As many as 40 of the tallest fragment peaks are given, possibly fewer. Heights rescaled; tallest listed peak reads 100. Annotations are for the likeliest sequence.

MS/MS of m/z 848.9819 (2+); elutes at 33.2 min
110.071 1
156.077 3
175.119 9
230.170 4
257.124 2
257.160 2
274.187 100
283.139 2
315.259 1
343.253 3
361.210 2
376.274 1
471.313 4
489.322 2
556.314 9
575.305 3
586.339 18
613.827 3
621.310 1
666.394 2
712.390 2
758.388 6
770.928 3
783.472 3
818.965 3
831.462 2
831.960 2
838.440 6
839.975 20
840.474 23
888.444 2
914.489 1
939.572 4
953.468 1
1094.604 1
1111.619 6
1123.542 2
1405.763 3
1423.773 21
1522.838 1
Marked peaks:
* 175.12 = y1
* 230.17 = whole tag
* 257.16 = y2-NH3
* 274.19 = y2
* 315.26 = a1
* 343.25 = b1
* 471.31 = b2
* 556.31 = y10 2+
* 586.34 = b3
* 613.83 = y11 2+
* 712.39 = b11 2+
* 758.39 = b5
* 783.47 = y7
* 839.98 = precursor-H2O 2+
* 840.47 = precursor-NH3 2+
* 914.49 = b6
* 939.57 = y8
* 1094.60 = y10-NH3
* 1111.62 = y10
* 1405.76 = b11-H2O
* 1423.77 = b11
* 1522.84 = b12
Interpretation: (+229.16)-LQN(+0.98)GDRPALLDVR, firm
Modifications: a TMT 6/10/11-plex tag on the N-terminus and deamidation on N3
Calculated mass: 1695.9471 Da
Matched intensity: 86%
Backbone bonds with an ion: 7 of 12
Measured neutral mass: 1695.949 Da
Residues the ladder does not order: G4-D5, P7-D11

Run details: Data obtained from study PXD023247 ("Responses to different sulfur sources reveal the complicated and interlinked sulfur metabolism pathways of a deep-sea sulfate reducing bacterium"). Source species: Oceanidesulfovibrio marinus. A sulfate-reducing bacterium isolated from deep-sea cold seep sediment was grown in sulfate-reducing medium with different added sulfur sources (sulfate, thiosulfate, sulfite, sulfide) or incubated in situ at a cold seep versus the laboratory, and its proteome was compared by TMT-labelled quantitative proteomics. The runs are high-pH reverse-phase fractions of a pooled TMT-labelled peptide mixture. Recorded for this sample: run type: fraction series; strain: CS1; material: cells. The enzyme used for digestion was trypsin. Spectra from Q Exactive Plus, fragmentation method HCD.